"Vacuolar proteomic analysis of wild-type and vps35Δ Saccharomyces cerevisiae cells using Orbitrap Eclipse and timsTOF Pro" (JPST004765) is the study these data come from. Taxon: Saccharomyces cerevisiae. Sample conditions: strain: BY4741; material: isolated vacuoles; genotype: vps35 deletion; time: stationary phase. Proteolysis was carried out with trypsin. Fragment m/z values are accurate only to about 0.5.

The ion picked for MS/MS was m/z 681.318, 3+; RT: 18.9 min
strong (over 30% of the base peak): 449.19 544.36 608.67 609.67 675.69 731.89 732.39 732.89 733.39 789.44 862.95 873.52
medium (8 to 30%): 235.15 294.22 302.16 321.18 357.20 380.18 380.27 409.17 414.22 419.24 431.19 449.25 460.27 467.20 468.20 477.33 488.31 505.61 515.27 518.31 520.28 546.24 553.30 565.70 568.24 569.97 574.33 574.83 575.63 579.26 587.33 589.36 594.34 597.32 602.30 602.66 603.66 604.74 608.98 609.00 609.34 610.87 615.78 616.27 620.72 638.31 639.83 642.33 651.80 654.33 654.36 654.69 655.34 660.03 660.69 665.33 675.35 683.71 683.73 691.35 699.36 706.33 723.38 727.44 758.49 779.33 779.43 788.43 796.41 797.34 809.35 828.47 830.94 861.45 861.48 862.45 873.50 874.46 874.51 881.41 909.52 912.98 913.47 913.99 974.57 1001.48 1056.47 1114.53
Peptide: SMTM(+15.99)IGC(+57.02)VGDTDTIHLFK (confidence 55%); else SM(+15.99)TMIGC(+57.02)VGDTDTIHLFK (confidence 45%)
Protein match: Autophagy-related protein 21 (ATG21, Q02887) | Neutral mass: 2040.932 Da
Assignments for the leading candidate: 294.22: y2 | 544.36: y4 | 758.49: y6 | 873.52: y7 | 974.57: y8 | 731.89: y13++ | 788.43: y14++ | 608.67: y16+++ | 467.20: b4 | 477.33: b9++ | 302.16: b3-H2O | 675.69: prec-H2O+++ | 874.46: y7 M+1